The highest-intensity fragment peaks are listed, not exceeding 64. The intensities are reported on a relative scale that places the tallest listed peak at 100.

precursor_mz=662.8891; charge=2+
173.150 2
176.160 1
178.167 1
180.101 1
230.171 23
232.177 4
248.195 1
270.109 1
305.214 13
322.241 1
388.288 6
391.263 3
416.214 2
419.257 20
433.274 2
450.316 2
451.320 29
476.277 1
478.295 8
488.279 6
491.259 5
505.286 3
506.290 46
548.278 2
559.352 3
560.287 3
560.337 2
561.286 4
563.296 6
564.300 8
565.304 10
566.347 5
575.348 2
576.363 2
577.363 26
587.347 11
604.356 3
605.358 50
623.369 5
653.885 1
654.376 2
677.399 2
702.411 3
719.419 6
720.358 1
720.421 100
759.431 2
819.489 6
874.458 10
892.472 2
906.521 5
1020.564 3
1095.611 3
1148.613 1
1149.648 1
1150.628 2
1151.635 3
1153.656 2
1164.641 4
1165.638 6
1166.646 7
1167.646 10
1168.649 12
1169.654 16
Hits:
  (+304.21)-NSVPGDK(+304.21) 99%
Molecular formula: C45[13C]14H99N11[15N]4O18
Calculated monoisotopic mass: 1323.7644 Da
Precursor error: -0.5 ppm
Bonds covered: 6 of 6
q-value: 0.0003
Order taken from the database: none
Labelled peaks:
173.150 2 unknown
176.160 1 unknown
178.167 1 unknown
180.101 1 unknown
230.171 23 unknown
232.177 4 unknown
248.195 1 unknown
270.109 1 internal PGD
305.214 13 cleaved tag
322.241 1 unknown
388.288 6 unknown
391.263 3 a(1)+
416.214 2 unknown
419.257 20 b(1)+
433.274 2 unknown
450.316 2 unknown
451.320 29 y(1)+
476.277 1 unknown
478.295 8 a(2)+
488.279 6 b(2)-H2O+
491.259 5 unknown
505.286 3 unknown
506.290 46 b(2)+
548.278 2 unknown
559.352 3 unknown
560.287 3 unknown
560.337 2 unknown
561.286 4 unknown
563.296 6 unknown
564.300 8 unknown
565.304 10 unknown
566.347 5 y(2)+
575.348 2 unknown
576.363 2 unknown
577.363 26 a(3)+
587.347 11 b(3)-H2O+
604.356 3 unknown
605.358 50 b(3)+
623.369 5 y(3)+
653.885 1 precursor-H2O++
654.376 2 precursor-NH3++
677.399 2 unknown
702.411 3 b(4)+
719.419 6 unknown
720.358 1 unknown
720.421 100 y(4)+
759.431 2 b(5)+
819.489 6 y(5)+
874.458 10 b(6)+
892.472 2 unknown
906.521 5 y(6)+
1020.564 3 unknown
1095.611 3 unknown
1148.613 1 unknown
1149.648 1 unknown
1150.628 2 unknown
1151.635 3 unknown
1153.656 2 unknown
1164.641 4 unknown
1165.638 6 unknown
1166.646 7 unknown
1167.646 10 unknown
1168.649 12 unknown
1169.654 16 unknown

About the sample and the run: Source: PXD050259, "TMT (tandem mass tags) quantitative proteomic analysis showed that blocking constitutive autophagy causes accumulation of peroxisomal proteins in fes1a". Organism of origin: Arabidopsis thaliana. Sample conditions: material: seedlings; medium: MS solid medium. The digestion used trypsin. Acquired on Q Exactive HF with HCD.